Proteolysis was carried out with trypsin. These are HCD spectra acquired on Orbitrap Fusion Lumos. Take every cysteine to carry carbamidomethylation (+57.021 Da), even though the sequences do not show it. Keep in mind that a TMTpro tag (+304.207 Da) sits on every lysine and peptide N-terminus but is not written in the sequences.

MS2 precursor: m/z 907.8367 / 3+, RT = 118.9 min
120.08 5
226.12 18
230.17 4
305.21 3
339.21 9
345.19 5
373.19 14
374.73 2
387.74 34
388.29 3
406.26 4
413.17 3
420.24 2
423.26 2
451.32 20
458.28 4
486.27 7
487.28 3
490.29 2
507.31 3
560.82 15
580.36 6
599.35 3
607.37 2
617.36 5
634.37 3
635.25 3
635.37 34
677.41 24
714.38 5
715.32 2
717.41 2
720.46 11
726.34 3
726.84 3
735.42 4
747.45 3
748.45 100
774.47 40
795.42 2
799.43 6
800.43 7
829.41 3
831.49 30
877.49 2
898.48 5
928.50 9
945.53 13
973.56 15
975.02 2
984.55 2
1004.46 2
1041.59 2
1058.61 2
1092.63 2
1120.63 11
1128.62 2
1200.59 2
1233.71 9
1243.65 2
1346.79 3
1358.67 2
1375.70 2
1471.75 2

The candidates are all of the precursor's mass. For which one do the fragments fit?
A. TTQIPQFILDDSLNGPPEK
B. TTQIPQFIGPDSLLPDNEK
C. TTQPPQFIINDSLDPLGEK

TTQIPQFILDDSLNGPPEK (A). Series b and y, matched ions: 18 for A, 9 for B and 5 for C.

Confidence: secure, 99%
What each peak is: 451.32 y1; 580.36 y2; 677.41 y3; 339.21 y3++; 774.47 y4; 387.74 y4++; 831.49 y5; 945.53 y6; 1058.61 y7; 1375.70 y10; 406.26 b1; 507.31 b2; 635.37 b3; 748.45 b4; 973.56 b6; 1120.63 b7; 1233.71 b8; 1346.79 b9; 928.50 y6-NH3; 1041.59 y7-NH3; 1128.62 y8-NH3; 1243.65 y9-NH3; 1358.67 y10-NH3; 1471.75 y11-NH3; 617.36 b3-H2O; 607.37 a3; 720.46 a4; 1092.63 a7; 226.12 internal-PQ; 373.19 internal-PQF; 486.27 internal-IPQF; 599.35 internal-PQFIL; 714.38 internal-PQFILD; 120.08 F immonium; 305.21 cleaved tag